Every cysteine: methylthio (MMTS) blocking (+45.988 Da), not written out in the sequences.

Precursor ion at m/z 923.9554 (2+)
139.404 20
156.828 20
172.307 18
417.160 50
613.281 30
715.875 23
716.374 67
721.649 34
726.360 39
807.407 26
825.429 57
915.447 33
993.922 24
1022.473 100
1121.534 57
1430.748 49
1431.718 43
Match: GEETPVIVGSALCALEGR (0.60); another sequence or form (0.40)
Measured neutral mass: 1845.896 Da
Identified fragments:
139.404 20 ?
156.828 20 ?
172.307 18 ?
417.160 50 b4+
613.281 30 b6+
715.875 23 y14++
716.374 67 ?
721.649 34 ?
726.360 39 b7+
807.407 26 ?
825.429 57 b8+
915.447 33 p-NH3++
993.922 24 ?
1022.473 100 y10+
1121.534 57 y11+
1430.748 49 y14+
1431.718 43 ?

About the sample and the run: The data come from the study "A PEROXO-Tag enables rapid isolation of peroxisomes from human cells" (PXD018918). This one is from Homo sapiens. The study introduces a peroxisome-targeted 3XHA epitope tag (PEROXO-Tag) and an anti-HA immunoprecipitation workflow for rapid isolation of peroxisomes from HEK293T cells, characterised by proteomics. Recorded for this sample: strain: HEK293T; material: whole-cell lysate; extract: none (whole-cell digest); pool: Control-PEROXO and HA-PEROXO cells combined, high pH fractionated. Cleavage enzyme: trypsin. Instrument = Q Exactive HF-X.